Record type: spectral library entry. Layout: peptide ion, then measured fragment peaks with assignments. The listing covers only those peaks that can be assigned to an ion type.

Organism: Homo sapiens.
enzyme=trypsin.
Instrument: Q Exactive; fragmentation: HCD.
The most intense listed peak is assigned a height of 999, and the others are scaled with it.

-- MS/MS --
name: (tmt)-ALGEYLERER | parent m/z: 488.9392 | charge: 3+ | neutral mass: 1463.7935
136.0758 862 [imm. Y]
143.1179 58 [LG-CO internal]
157.1084 22 [y(1)-H2O]
158.0924 72 [y(1)-NH3]
171.1128 28 [LG internal]
175.1189 524 [y(1)]
187.0712 63 [GE internal]
230.1701 562 [whole tag]
230.6347 175 [y(3)^2]
243.1342 23 [LE internal]
249.1593 109 [YL-CO internal]
273.2122 139 [a(1)]
277.1539 20 [YL internal]
286.1503 100 [y(2)-H2O]
287.1349 81 [y(2)-NH3]
300.1551 53 [LGE internal]
301.2076 330 [b(1)]
304.1613 143 [y(2)]
350.1349 27 [GEY internal]
351.6973 54 [y(5)^2]
386.2963 63 [a(2)]
414.2913 209 [b(2)]
433.2298 360 [y(6)^2]
443.2363 139 [y(3)-NH3]
460.2640 64 [y(3)]
471.3130 575 [b(3)]
526.2607 121 [y(8)^2]
572.2787 425 [y(4)-NH3]
572.3593 318 [a(4)]
581.3249 64 [b(8)^2]
582.8037 263 [y(9)^2]
589.3057 21 [y(4)]
600.3554 999 [b(4)]
685.3625 367 [y(5)-NH3]
702.3901 31 [y(5)]
735.4257 100 [a(5)]
763.4196 298 [b(5)]
848.4242 178 [y(6)-NH3]
865.4532 30 [y(6)]
876.5031 47 [b(6)]
977.4678 26 [y(7)-NH3]
1005.5394 25 [b(7)]
1034.4928 183 [y(8)-NH3]
1051.5171 56 [y(8)]
1147.5715 56 [y(9)-NH3]
Confidence in the match: 99%

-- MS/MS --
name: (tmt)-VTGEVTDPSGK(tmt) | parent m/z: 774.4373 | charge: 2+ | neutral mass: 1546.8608
230.1700 420 [whole tag]
301.2438 172 [a(1)]
329.2386 212 [b(1)]
376.2759 77 [y(1)]
387.1881 10 [TGEV internal]
430.2856 73 [b(2)]
433.2968 95 [y(2)]
487.3076 43 [b(3)]
520.3290 41 [y(3)]
588.3565 68 [a(4)]
599.3698 14 [y(4)-H2O]
616.3475 182 [b(4)]
617.3822 999 [y(4)]
687.4247 14 [a(5)]
715.4207 68 [b(5)]
732.4057 44 [y(5)]
765.4308 31 [precursor-H2O^2]
816.4664 52 [b(6)]
833.4544 55 [y(6)]
913.4824 14 [b(7)-H2O]
931.4933 442 [b(7)]
1118.5884 37 [y(9)]
1219.6385 76 [y(10)]
Confidence in the match: 99%

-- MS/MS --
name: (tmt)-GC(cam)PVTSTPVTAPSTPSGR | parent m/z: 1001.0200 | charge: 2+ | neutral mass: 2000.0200
175.1189 137 [y(1)]
185.0919 33 [PS internal]
201.1228 24 [VT internal]
230.1702 394 [whole tag]
242.1132 29 [PSG internal]
259.1963 52 [a(1)]
280.1652 129 [PVT-H2O internal]
287.1916 402 [b(1)]
298.1770 67 [PVT internal]
302.1472 35 [y(3)-NH3]
369.2124 41 [PVTA internal]
385.2083 39 [PVTS internal]
399.1983 206 [y(4)-NH3]
416.2253 289 [y(4)]
419.2276 999 [a(2)]
447.2228 989 [b(2)]
517.2708 46 [y(5)]
544.2745 159 [b(3)]
615.3488 416 [a(4)]
643.3436 506 [b(4)]
684.3312 129 [y(7)-NH3]
701.3576 490 [y(7)]
716.3978 72 [a(5)]
744.3943 352 [b(5)]
772.3981 232 [y(8)]
813.4099 65 [b(6)-H2O]
831.4225 285 [b(6)]
873.4412 169 [y(9)]
904.4765 133 [a(7)]
914.4595 187 [b(7)-H2O]
932.4708 532 [b(7)]
992.0140 143 [precursor-H2O^2]
1069.5614 904 [y(11)]
1128.5927 131 [b(9)]
1170.6119 78 [y(12)]
1229.6410 167 [b(10)]
1257.6431 303 [y(13)]
1300.6781 269 [b(11)]
1358.6897 446 [y(14)]
1457.7632 54 [y(15)]
1554.8137 930 [y(16)]
Confidence in the match: 99%